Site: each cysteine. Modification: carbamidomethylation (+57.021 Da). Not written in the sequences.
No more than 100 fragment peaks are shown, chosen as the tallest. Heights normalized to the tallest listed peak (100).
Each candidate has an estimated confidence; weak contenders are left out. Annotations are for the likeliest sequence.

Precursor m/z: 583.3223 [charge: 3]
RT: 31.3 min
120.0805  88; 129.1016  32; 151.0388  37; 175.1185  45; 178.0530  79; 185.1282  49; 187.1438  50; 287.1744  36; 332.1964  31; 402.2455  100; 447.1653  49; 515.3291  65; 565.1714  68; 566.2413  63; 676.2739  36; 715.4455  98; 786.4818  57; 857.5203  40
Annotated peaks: 175.1185 y_1, 402.2455 y_4, 515.3291 y_5, 715.4455 y_7, 786.4818 y_8, 857.5203 y_9, 185.1282 b_2, 332.1964 b_3, 120.0805 imm. F
Peptide: IAFIGAGNM(ox)AASLIGGLR, fairly high, 90%
Monoisotopic mass: 1746.9451 Da | Share of listed intensity explained: 56% | Bonds covered: 8 of 17 | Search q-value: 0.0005 | Observed mass: 1746.945 Da | Residues the ladder does not order: I1-A2, I4-M9, S12-L13, G15-L17

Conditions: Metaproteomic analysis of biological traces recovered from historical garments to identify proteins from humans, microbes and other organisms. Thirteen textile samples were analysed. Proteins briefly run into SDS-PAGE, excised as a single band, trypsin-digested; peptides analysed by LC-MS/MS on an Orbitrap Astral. Experimental condition: material: biological traces on historical clothing; extract: SDS-PAGE single band, trypsin digest. The enzyme used for digestion was trypsin. The mass spectrometer was Orbitrap Astral.